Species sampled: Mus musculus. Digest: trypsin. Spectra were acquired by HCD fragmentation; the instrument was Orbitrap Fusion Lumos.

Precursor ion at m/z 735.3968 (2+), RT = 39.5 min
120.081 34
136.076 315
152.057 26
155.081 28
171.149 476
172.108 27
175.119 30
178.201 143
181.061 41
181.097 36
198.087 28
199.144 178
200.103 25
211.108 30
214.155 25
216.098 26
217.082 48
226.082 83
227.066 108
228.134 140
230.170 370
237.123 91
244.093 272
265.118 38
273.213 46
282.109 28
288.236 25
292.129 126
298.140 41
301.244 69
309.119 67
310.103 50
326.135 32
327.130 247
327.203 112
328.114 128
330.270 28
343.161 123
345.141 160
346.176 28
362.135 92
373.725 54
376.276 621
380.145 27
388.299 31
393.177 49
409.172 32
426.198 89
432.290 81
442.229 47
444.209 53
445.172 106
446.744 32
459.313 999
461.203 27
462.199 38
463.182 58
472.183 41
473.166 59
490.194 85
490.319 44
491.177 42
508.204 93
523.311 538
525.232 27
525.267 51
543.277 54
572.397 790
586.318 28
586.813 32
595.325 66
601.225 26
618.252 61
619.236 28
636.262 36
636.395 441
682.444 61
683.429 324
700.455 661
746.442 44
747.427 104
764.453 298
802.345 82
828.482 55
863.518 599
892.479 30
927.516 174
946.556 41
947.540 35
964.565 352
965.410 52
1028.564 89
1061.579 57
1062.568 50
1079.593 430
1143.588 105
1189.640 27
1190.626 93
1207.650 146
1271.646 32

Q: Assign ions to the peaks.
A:
m/z 376.276: y1 +K[+229.1629]
m/z 523.311: y2 +M[+15.9949]
m/z 636.395: y3 +I
m/z 764.453: y4 +Q
m/z 927.516: y5 +Y
m/z 1028.564: y6 +T
m/z 1143.588: y7 +D
m/z 1271.646: y8 +Q
m/z 199.144: b2 +VV
m/z 327.203: b3 +Q
m/z 442.229: b4 +D
m/z 543.277: b5 +T
m/z 459.313: y2-CH4SO
m/z 572.397: y3-CH4SO
m/z 700.455: y4-CH4SO
m/z 746.442: y4-H2O
m/z 747.427: y4-NH3
m/z 863.518: y5-CH4SO
m/z 964.565: y6-CH4SO
m/z 1079.593: y7-CH4SO
m/z 1207.650: y8-CH4SO
m/z 525.267: b5-H2O
m/z 171.149: a2
m/z 327.130: int(QDT-H2O)
m/z 343.161: int(VQD)
m/z 345.141: int(QDT)
m/z 362.135: int(DTY-H2O)
m/z 380.145: int(DTY)
m/z 393.177: int(TYQ)
m/z 444.209: int(VQDT)
m/z 508.204: int(QDTY)
m/z 136.076: imm(Y)
m/z 230.170: intact tag

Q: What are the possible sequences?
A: VVQDTYQIM[+15.9949]K[+229.1629], firm

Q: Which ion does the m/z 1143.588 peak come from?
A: The peak at m/z 1143.588 belongs to y7, i.e. the last 7 residues (DTYQIMK), charge 1+.

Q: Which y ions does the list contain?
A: y1, y2, y3, y4, y5, y6, y7 and y8.

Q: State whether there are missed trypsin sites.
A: None were missed.

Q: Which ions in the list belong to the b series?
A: b2, b3, b4 and b5.